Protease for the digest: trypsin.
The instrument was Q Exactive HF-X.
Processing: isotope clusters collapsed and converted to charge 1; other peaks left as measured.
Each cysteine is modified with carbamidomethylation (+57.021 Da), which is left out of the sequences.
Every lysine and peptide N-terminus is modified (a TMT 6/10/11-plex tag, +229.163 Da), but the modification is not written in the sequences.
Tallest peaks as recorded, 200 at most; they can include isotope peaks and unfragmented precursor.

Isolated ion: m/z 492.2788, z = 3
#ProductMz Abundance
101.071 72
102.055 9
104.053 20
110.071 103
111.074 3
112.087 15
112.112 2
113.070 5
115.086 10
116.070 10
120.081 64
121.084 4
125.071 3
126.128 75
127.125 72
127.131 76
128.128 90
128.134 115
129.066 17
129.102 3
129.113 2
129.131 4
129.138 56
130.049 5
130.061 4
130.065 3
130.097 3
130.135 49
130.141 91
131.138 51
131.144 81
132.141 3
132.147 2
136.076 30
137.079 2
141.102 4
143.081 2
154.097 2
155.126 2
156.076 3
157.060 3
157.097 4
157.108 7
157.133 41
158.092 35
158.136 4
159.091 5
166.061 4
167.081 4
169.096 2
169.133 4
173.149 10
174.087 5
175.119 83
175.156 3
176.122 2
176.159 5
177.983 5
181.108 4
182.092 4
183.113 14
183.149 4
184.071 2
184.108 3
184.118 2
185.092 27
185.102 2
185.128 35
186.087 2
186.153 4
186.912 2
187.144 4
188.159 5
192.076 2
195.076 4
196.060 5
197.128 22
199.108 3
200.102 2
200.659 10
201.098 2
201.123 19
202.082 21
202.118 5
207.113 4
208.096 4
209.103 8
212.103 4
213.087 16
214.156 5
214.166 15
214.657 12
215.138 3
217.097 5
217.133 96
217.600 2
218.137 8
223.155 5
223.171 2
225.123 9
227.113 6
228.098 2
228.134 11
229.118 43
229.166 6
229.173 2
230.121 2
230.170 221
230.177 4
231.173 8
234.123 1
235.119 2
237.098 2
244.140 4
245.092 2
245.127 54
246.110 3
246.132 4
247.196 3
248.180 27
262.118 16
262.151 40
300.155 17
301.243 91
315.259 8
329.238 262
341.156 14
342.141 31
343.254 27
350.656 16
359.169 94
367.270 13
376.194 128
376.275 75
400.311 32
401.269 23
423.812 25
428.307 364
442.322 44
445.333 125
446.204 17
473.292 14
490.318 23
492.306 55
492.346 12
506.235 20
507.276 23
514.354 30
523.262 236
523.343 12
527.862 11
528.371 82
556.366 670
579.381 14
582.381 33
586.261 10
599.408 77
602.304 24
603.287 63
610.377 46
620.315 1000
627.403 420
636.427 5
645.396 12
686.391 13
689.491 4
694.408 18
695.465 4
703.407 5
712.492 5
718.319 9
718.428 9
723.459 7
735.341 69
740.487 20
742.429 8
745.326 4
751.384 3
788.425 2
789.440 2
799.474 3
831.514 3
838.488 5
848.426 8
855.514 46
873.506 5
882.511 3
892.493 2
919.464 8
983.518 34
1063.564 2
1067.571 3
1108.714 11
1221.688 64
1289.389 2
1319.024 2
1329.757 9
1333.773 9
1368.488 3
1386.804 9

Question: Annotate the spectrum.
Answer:
101.071  imm(Q)
112.087  imm(R-NH3)
120.081  imm(F)
121.084  imm(F) M+1
126.128  tag reporter
127.125  tag reporter
127.131  tag reporter
128.128  tag reporter
128.134  tag reporter
129.113  imm(R)
129.131  tag reporter
129.138  tag reporter
130.135  tag reporter
130.141  tag reporter
131.138  tag reporter
131.144  tag reporter
132.141  tag reporter M+1
132.147  tag reporter M+1
157.108  y1-H2O
157.133  internal AL-CO
158.092  y1-NH3
158.136  internal AL-CO M+1
174.087  internal NS-CO
175.119  y1
176.122  y1 M+1
184.071  internal NS-H2O
185.092  internal DP-CO
185.128  internal AL
200.102  internal QA
201.123  internal LD-CO
202.082  internal NS
213.087  internal DP
228.134  internal VQ
229.118  internal LD
230.121  internal LD M+1
230.170  whole tag
231.173  whole tag M+1
234.123  internal FN-CO
244.140  y2-H2O
245.127  y2-NH3
246.132  y2-NH3 M+1
262.118  internal FN
262.151  y2
300.155  internal ALD
301.243  a1
329.238  b1
359.169  y3-NH3
376.194  y3
400.311  a2
428.307  b2
446.204  internal PFNS
506.235  y4-NH3
523.262  y4
528.371  a3
556.366  b3
599.408  a4
602.304  y5-H2O
603.287  y5-NH3
610.377  b4-NH3
620.315  y5
627.403  b4
712.492  a5
718.319  y6-NH3
723.459  b5-NH3
735.341  y6
740.487  b5
838.488  b6-NH3
848.426  y7
855.514  b6
919.464  y8

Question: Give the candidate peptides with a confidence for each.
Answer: VVQALDPFNSR - 0.99

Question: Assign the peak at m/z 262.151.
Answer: Ion y2 is the peak at m/z 262.151: the last 2 residues (SR), charge 1+.